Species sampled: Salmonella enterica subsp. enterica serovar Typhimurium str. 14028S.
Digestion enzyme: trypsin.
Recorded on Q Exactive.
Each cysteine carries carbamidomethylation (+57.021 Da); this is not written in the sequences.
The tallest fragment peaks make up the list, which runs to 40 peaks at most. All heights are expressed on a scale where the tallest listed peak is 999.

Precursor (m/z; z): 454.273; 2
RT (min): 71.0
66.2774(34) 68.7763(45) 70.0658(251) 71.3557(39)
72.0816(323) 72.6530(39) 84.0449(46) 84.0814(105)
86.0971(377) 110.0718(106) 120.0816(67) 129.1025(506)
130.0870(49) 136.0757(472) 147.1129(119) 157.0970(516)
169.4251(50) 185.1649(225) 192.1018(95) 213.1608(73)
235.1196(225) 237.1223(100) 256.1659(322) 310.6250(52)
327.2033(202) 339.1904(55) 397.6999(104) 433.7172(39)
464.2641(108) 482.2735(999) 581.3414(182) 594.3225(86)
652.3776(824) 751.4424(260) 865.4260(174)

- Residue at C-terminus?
  Lysine, symbol K.

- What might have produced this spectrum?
  [+43.0058]-LVAVPHTK - 90%

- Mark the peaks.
  m/z 147.1129: y1
m/z 482.2735: y4
m/z 581.3414: y5
m/z 652.3776: y6
m/z 751.4424: y7
m/z 157.0970: b1
m/z 256.1659: b2
m/z 327.2033: b3
m/z 130.0870: y1-NH3
m/z 464.2641: y4-H2O
m/z 129.1025: a1
m/z 235.1196: internal PH
m/z 70.0658: immonium P
m/z 72.0816: immonium V
m/z 84.0814: immonium K-NH3
m/z 86.0971: immonium L/I
m/z 110.0718: immonium H

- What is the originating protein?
  Inorganic pyrophosphatase (ppa, P65748, Salmonella typhimurium), residues 106 to 113 (other genes whose proteins hold it: 1).

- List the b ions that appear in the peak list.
  b1, b2 and b3.

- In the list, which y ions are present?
  y1, y4, y5, y6 and y7.

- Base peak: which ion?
  m/z 482.2735 corresponds to y4, i.e. the last 4 residues (PHTK), charge 1+.